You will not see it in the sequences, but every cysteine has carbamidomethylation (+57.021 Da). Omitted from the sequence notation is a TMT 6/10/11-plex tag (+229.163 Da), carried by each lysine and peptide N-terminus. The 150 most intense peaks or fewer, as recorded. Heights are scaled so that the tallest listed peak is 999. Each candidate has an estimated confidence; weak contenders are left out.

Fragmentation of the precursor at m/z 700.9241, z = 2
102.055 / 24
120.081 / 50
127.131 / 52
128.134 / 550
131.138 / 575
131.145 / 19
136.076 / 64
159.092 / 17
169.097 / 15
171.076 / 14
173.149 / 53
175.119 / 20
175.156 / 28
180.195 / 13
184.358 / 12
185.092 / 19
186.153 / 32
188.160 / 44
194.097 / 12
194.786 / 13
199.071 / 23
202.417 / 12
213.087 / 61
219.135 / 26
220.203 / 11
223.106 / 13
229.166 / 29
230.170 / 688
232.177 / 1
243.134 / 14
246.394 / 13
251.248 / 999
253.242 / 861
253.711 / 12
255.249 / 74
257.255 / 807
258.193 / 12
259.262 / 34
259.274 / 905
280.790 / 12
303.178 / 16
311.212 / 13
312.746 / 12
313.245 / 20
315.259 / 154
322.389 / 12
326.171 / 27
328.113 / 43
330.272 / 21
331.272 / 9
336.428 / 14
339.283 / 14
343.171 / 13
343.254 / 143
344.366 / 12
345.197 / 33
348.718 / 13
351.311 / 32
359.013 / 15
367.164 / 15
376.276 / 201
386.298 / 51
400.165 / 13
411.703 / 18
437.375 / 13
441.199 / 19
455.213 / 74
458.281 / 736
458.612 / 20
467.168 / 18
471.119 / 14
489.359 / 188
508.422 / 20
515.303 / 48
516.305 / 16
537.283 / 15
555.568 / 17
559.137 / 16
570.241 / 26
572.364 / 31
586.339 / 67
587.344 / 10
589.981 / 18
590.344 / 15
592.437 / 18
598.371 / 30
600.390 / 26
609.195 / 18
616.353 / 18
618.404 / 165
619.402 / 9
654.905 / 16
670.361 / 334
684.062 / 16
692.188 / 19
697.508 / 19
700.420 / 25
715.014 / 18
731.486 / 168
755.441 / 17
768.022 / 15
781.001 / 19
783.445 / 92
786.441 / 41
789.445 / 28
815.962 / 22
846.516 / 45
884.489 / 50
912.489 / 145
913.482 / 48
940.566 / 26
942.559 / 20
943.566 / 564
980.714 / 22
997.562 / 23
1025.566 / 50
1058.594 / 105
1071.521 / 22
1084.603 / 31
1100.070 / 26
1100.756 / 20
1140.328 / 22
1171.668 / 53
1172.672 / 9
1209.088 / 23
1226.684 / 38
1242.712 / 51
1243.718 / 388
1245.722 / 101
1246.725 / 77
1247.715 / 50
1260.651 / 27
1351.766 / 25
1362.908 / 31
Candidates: {"LDPDIELK": "firm, 99%"}
Molecular formula: C58[13C]8H111N11[15N]2O19; Theoretical neutral mass: 1399.8328 Da; Precursor error: +0.6 ppm; Matched intensity: 45%; Cleavages seen: 7 of 7; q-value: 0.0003; Taxon: Mytilus galloprovincialis; Measured neutral mass: 1399.834 Da; Order not fixed by the main ion series: none
Assignments: [(376.28, "y1"), (489.36, "y2"), (618.40, "y3"), (731.49, "y4"), (846.52, "y5"), (943.57, "y6"), (1058.59, "y7"), (343.25, "b1"), (458.28, "b2"), (670.36, "b4"), (783.45, "b5"), (912.49, "b6"), (1025.57, "b7"), (600.39, "y3-18"), (315.26, "a1"), (884.49, "a6"), (326.17, "internal-PDI"), (328.11, "internal-DPD"), (441.20, "internal-DPDI"), (455.21, "internal-PDIE"), (102.06, "Imm-E"), (230.17, "cleaved tag"), (127.13, "reporter"), (128.13, "reporter"), (131.14, "reporter"), (131.15, "reporter"), (619.40, "y3 13C")]

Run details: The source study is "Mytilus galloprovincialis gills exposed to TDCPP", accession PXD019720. Taxonomy: Mytilus galloprovincialis. Sample conditions: run type: fraction series; material: gills; mixed conditions: control, solvent control (acetone) and TDCPP 10 µg/L at 7 and 28 days; extract: high pH reversed-phase peptide fraction; fraction: fraction 4. Protease used: trypsin. The measurements were made on LTQ Orbitrap Elite.